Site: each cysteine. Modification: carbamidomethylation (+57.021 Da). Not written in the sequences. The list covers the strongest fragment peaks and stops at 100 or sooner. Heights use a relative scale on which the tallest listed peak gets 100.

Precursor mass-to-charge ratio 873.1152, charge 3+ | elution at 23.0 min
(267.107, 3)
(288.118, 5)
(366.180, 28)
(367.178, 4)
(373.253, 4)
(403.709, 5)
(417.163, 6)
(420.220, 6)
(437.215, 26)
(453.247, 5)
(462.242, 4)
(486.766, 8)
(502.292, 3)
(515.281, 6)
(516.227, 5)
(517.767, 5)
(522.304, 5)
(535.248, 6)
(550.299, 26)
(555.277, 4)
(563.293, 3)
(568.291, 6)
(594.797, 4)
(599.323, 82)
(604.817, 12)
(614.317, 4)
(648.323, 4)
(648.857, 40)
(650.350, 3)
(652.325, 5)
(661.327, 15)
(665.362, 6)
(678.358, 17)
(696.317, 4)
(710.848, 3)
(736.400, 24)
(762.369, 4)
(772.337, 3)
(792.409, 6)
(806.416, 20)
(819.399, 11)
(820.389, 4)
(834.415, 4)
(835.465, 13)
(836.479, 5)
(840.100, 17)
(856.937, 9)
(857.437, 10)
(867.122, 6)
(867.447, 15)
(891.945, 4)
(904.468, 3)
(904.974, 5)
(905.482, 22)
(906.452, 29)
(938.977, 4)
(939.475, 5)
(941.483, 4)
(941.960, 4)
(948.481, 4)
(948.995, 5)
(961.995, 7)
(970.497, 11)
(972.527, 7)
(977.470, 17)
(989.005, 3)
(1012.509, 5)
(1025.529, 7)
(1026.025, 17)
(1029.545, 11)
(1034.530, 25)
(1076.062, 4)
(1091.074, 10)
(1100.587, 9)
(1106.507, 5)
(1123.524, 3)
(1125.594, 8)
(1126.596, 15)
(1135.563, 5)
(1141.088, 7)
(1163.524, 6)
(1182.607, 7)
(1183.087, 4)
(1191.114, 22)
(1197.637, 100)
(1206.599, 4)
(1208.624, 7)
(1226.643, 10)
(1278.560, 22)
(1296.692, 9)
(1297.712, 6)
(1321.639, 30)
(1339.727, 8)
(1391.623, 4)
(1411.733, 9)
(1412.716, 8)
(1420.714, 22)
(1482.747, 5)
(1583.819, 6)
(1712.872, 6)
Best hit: VHEAIQQVETADVPAGHVAYEVVR
Match confidence: 0.99
Chemical formula: C115H181N33O37
Error: -2.2 ppm
Intensity explained: 78%
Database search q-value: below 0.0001
Protein match: Protein GrpE (grpE, P95333)
Position in protein: 173-196
Protein's organism: Myxococcus xanthus
Observed mass: 2616.324 Da
Order not shown by the fragments: V22-R24
Assigned peaks:
1197.637: y11
599.323: y11²⁺
648.857: y12²⁺
1321.639: b12
906.452: y17²⁺
366.180: b3
437.215: b4
550.299: b5
1034.530: b9
736.400: y6
1420.714: b13
905.482: b8
1191.114: y22²⁺
806.416: b7
840.100: y23³⁺
678.358: b6
1026.025: y19-NH3²⁺
661.327: b12²⁺
867.447: p-NH3³⁺
1126.596: y21²⁺
835.465: y7
1029.545: y9
970.497: y18²⁺
1091.074: y20²⁺
857.437: y16²⁺ iso1
1411.733: y13
1100.587: y10
1296.692: y12
856.937: y16²⁺
486.766: y8²⁺
1025.529: y19-H2O²⁺
972.527: y8
961.995: y18-NH3²⁺
1182.607: y22-NH3²⁺
1712.872: y16
515.281: y9²⁺
792.409: y15²⁺
1583.819: y15
417.163: int(ETAD)
867.122: p-H2O³⁺
665.362: y5
568.291: b10²⁺
288.118: int(TAD)
652.325: b12-H2O²⁺
453.247: b8²⁺
1012.509: y9-NH3
1482.747: y14
403.709: b7²⁺
517.767: b9²⁺
1135.563: b10
522.304: a5
891.945: b17²⁺
941.483: b18²⁺
594.797: b11-H2O²⁺
1206.599: b11
373.253: y3
648.323: y5-NH3
502.292: y4
710.848: b13²⁺
267.107: int(HE)
Further peaks fit a co-eluting peptide: VQADIRAEELTINGEASGNIDASSR (3+), giving y4 420.220, y5 535.248, y7 762.369, y8 819.399, y10 977.470, y11 1106.507, b10 1125.594, y12 1163.524, b11 1226.643, b12 1339.727

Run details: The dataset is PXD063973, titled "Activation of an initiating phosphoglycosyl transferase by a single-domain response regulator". Species sampled: Myxococcus xanthus DK 1622. The sample: strain: DK1622 background; material: cells. The peptides come from proteins digested with trypsin. The measurements used Orbitrap Exploris 480 as the mass spectrometer and HCD for fragmentation.